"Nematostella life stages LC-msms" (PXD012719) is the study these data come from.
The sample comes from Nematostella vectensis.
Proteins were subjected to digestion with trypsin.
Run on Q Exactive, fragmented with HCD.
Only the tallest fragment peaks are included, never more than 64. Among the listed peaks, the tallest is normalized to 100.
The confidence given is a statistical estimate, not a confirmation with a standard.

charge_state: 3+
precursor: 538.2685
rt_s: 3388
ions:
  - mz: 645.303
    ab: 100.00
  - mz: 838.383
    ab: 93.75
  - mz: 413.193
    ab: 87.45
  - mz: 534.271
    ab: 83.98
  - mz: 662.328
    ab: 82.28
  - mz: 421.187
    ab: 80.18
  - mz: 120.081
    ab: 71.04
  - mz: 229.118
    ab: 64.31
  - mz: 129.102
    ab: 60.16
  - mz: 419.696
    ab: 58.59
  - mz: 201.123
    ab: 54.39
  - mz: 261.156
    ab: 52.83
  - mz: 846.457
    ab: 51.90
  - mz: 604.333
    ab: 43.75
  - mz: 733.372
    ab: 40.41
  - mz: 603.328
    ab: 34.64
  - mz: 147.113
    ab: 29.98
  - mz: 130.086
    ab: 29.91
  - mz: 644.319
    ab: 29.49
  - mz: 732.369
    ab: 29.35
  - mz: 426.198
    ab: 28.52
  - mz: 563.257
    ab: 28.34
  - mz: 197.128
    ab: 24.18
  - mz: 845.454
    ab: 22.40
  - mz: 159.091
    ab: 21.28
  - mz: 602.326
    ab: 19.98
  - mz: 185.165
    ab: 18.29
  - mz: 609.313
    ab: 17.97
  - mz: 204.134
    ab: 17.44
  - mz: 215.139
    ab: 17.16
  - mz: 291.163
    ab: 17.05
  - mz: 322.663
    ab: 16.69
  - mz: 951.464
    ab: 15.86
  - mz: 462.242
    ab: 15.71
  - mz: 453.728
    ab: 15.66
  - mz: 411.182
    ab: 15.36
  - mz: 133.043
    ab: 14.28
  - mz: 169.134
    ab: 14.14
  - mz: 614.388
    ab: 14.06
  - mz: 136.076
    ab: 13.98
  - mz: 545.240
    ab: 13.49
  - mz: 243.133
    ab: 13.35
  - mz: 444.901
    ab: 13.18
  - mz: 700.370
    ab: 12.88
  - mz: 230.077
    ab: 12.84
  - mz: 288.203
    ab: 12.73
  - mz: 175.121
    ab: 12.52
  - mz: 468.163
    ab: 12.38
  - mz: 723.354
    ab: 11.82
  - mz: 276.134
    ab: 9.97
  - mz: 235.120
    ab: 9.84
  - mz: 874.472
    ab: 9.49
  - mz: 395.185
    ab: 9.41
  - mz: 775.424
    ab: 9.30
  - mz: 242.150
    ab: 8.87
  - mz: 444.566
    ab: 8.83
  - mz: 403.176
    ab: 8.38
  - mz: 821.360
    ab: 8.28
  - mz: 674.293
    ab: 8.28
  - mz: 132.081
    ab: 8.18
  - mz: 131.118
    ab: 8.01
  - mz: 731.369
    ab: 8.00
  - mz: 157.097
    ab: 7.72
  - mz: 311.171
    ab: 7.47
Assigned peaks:
m/z 147.11: y1 +K
m/z 204.13: y2 +G
m/z 261.16: y3 +G
m/z 421.19: y4 +C(cam)
m/z 534.27: y5 +L
m/z 662.33: y6 +Q
m/z 276.13: b2 +FQ
m/z 413.19: b3 +H
m/z 609.31: b5 +PV
m/z 723.35: b6 +N
m/z 838.38: b7 +D
m/z 419.70: b7 2+
m/z 951.46: b8 +I
m/z 129.10: y1-H2O
m/z 130.09: y1-NH3
m/z 403.18: y4-H2O
m/z 645.30: y6-NH3
m/z 395.19: b3-H2O
m/z 821.36: b7-NH3
m/z 411.18: b7-NH3 2+
m/z 169.13: PV-CO internal
m/z 197.13: PV internal
m/z 201.12: DI-CO internal
m/z 229.12: DI internal
m/z 230.08: ND internal
m/z 235.12: HP internal
m/z 242.15: IQ internal
m/z 311.17: PVN internal
m/z 426.20: PVND internal
m/z 120.08: imm. F
m/z 133.04: imm. C(cam)
Peptide matches:
#1 FQHPVNDIQLC(cam)GGK (99%)
Modified residues: carbamidomethylation on C11 | Mass error: +0.6 ppm | Residues the ladder does not order: F1-Q2, P4-V5